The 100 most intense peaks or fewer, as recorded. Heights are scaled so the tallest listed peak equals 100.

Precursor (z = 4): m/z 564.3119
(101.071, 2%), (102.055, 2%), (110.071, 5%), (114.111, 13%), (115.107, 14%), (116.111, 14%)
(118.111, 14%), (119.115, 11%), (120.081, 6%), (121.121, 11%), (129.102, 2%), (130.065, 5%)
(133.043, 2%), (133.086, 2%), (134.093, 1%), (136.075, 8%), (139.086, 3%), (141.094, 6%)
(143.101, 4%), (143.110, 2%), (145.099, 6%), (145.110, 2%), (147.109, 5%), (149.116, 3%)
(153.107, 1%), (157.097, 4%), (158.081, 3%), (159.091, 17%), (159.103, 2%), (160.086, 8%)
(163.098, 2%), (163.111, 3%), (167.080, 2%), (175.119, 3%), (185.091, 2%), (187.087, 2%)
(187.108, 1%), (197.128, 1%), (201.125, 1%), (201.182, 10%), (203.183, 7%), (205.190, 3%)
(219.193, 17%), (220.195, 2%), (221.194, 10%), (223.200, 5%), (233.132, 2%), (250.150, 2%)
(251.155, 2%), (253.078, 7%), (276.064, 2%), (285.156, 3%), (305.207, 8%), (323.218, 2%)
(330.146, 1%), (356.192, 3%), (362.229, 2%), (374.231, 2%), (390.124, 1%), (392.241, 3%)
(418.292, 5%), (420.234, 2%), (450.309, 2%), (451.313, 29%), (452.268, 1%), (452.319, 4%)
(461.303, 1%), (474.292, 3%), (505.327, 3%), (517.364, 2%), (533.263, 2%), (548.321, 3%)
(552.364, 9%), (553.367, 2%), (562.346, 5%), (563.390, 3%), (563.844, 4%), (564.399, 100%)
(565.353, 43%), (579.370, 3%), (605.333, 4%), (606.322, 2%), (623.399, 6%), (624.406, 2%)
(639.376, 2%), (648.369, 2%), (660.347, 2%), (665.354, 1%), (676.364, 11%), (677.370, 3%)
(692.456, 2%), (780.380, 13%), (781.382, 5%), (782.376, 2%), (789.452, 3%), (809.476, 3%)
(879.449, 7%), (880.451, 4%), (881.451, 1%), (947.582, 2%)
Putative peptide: (+304.21)-GWGALTEGGSSPSALQK(+304.21)
ID confidence: 0.99
Modifications: an iTRAQ 8-plex tag on the N-terminus and an iTRAQ 8-plex tag on K17 | Elemental formula: C85[13C]14H160N26[15N]2O31 | Calculated monoisotopic mass: 2253.2215 Da | Precursor error: -1.3 ppm | Share of listed intensity explained: 30% | Bond coverage: 9 of 16 | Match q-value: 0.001 | Termini: one end was not made by the enzyme | Residues whose order the peaks leave open: T6-S11, P12-A14
Fragment assignments:
- y1 +K(+304.21), 451.313
- y2 +Q, 579.370
- y3 +L, 692.456
- y6 +PSA, 947.582
- y6 2+, 474.292
- b1 +(+304.21)-G, 362.229
- b2 +W, 548.321
- b3 +G, 605.333
- b4 +A, 676.364
- b5 +L, 789.452
- y2-NH3, 562.346
- a4, 648.369
- imm Q, 101.071
- imm E, 102.055
- imm W, 159.091
- reporter, 114.111
- reporter, 115.107
- reporter, 116.111
- reporter, 118.111
- reporter, 119.115
- reporter, 121.121
- y1 M+1, 452.319
- b4 M+1, 677.370

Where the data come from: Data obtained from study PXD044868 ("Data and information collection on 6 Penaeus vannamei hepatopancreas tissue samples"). Organism: Penaeus vannamei. Experimental condition: material: hepatopancreas; treatment: white spot syndrome virus infection; time: 12 h post infection. Digestion was done with trypsin. Acquisition instrument: Q Exactive HF.